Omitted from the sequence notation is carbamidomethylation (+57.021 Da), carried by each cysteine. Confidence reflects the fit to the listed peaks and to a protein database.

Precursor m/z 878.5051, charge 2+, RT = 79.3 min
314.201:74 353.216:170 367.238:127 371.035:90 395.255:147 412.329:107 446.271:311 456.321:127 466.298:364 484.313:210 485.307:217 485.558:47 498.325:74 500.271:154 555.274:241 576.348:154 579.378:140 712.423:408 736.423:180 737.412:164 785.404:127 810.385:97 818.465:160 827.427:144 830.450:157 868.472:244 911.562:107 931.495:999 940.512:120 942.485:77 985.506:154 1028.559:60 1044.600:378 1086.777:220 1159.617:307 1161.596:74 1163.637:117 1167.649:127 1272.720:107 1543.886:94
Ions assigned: 446.271 = y3 | 931.495 = y8 | 1044.600 = y9 | 1159.617 = y10 | 1272.720 = y11 | 484.313 = b5 | 712.423 = b7 | 353.216 = b4-18 | 466.298 = b5-18 | 579.378 = b6-18 | 456.321 = a5
Possible sequences:
1. VIASLIDLNTGNVLWK [90%]
Modifications: none; Matched intensity: 48%; Backbone bonds with an ion: 5 of 15; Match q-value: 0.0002; Protein: Outer membrane protein assembly factor BamB, contains PQQ-like beta-propeller repeat (SAMN05444388_103221, A0A1M5KWL2)

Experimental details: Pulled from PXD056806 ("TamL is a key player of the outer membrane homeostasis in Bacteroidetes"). Species of origin: Flavobacterium johnsoniae. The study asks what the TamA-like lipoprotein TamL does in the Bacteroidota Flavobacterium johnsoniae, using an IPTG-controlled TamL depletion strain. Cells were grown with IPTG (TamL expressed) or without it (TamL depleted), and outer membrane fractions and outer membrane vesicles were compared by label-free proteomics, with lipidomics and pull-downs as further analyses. Experimental condition: medium: CYE medium. The protein sample was treated with trypsin for digestion. MS instrument: timsTOF Pro.